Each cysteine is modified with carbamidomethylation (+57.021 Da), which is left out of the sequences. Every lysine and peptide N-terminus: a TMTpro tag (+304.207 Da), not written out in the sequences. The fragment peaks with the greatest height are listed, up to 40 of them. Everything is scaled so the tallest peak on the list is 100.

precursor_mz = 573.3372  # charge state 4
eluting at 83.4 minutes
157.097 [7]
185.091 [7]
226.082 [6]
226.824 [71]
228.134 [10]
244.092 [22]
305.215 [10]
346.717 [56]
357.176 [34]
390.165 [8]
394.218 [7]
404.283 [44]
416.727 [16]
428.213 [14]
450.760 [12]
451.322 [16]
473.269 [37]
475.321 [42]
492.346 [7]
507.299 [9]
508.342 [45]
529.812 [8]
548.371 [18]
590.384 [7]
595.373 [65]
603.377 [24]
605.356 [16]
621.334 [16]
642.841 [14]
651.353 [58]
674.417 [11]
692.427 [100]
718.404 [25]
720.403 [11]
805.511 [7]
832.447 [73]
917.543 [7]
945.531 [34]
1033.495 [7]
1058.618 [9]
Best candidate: VAQDNIINELALPSGK
Estimated confidence: confident
PTMs: only the fixed ones | Elemental formula: C89[13C]14H174N22[15N]4O31 | Calculated mass: 2289.3189 Da | Error: +0.3 ppm | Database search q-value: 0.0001 | Taxon: Bdellovibrio bacteriovorus | Residues whose order the peaks leave open: N8-A11
Interpreted peaks: 451.32 y1+, 508.34 y2+, 595.37 y3+, 692.43 y4+, 346.72 y4++, 805.51 y5+, 404.28 b1+, 475.32 b2+, 603.38 b3+, 718.40 b4+, 832.45 b5+, 945.53 b6+, 1058.62 b7+, 674.42 y4-H2O+, 917.54 a6+, 157.10 int. PS-CO, 185.09 int. PS, 228.13 int. NI, 244.09 int. QD, 357.18 int. INE, 428.21 int. NELA, 305.22 cleaved tag

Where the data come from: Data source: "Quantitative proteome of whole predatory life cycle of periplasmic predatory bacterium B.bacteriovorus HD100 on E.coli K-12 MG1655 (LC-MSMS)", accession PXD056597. This sample is of Bdellovibrio bacteriovorus HD100 origin. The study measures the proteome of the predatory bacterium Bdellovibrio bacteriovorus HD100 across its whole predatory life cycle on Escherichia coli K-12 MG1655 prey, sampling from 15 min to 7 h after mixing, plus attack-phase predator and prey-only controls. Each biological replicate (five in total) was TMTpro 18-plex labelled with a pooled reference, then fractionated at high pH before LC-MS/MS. The sample: strain: HD100 and K-12 MG1655; material: cell pellet; genotype: wild type; medium: Ca/HEPES buffer. Protease: trypsin. Acquisition instrument: Orbitrap Fusion Lumos.